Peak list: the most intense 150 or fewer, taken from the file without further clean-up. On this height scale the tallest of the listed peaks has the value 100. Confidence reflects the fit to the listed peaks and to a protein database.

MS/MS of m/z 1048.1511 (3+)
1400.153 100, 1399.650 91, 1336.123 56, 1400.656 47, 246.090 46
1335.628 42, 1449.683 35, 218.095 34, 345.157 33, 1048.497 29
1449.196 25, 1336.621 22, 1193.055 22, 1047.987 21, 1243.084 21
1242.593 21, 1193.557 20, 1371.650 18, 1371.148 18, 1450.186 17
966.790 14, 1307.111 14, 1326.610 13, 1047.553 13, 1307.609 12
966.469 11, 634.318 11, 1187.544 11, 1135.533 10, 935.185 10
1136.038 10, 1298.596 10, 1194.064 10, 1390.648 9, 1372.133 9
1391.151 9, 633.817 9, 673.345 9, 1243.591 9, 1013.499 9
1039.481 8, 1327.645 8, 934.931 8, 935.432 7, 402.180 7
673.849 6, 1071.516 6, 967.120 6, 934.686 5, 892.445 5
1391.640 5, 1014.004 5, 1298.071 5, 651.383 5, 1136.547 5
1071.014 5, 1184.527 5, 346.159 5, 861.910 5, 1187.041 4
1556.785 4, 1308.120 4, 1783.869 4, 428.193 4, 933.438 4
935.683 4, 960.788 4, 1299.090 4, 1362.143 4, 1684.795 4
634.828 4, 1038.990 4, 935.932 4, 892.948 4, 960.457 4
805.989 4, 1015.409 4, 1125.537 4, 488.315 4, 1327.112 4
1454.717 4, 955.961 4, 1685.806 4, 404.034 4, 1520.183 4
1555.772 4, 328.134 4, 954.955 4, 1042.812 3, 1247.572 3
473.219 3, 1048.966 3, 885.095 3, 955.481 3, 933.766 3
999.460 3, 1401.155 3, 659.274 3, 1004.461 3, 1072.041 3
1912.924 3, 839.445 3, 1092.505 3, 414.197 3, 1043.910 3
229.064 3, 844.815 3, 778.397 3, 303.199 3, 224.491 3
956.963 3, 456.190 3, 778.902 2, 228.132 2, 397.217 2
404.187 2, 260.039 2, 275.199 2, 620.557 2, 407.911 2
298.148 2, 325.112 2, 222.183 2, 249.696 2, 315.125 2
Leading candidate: NMVGAGEVDEDLEVETKEEC(cam)EKYGKVGK, probability 90%
Molecular formula: C131H212N34O51S2; Calculated mass: 3141.4482 Da; Explained intensity: 69%; Stretches of unproven order: N1-M2, E18-K22, G24-K25, V26-K28
Fragment ions: 303.199 -> y3, 488.315 -> y5, 651.383 -> y6, 1326.610 -> y11, 1454.717 -> y12, 1555.772 -> y13, 778.397 -> y13 2+, 1684.795 -> y14, 1783.869 -> y15, 892.445 -> y15 2+, 1912.924 -> y16, 1013.499 -> y17 2+, 1071.014 -> y18 2+, 1135.533 -> y19 2+, 1193.055 -> y20 2+, 1242.593 -> y21 2+, 1307.111 -> y22 2+, 1335.628 -> y23 2+, 1371.148 -> y24 2+, 1399.650 -> y25 2+, 933.438 -> y25 3+, 1449.196 -> y26 2+, 246.090 -> b2, 345.157 -> b3, 402.180 -> b4, 473.219 -> b5, 659.274 -> b7, 1184.527 -> y20-NH3 2+, 1298.596 -> y22-NH3 2+, 1362.143 -> y24-H2O 2+, 1390.648 -> y25-H2O 2+, 229.064 -> b2-NH3, 328.134 -> b3-NH3, 456.190 -> b5-NH3, 218.095 -> a2, 228.132 -> int. VGA, 346.159 -> b3 M+1, 778.902 -> y13 2+ M+1, 892.948 -> y15 2+ M+1, 933.766 -> y25 3+ M+1, 1014.004 -> y17 2+ M+1, 1071.516 -> y18 2+ M+1, 1136.038 -> y19 2+ M+1, 1136.547 -> y19 2+ M+2, 1193.557 -> y20 2+ M+1, 1194.064 -> y20 2+ M+2, 1243.084 -> y21 2+ M+1, 1243.591 -> y21 2+ M+2, 1299.090 -> y22-NH3 2+ M+1, 1307.609 -> y22 2+ M+1, 1308.120 -> y22 2+ M+2, 1336.123 -> y23 2+ M+1, 1336.621 -> y23 2+ M+2, 1371.650 -> y24 2+ M+1, 1391.151 -> y25-H2O 2+ M+1, 1391.640 -> y25-H2O 2+ M+2, 1400.153 -> y25 2+ M+1, 1400.656 -> y25 2+ M+2, 1401.155 -> y25 2+ M+3, 1556.785 -> y13 M+1, 1685.806 -> y14 M+1

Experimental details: Species in the dataset: Homo sapiens and Mus musculus. The digestion used trypsin. The instrument in this experiment was Q Exactive.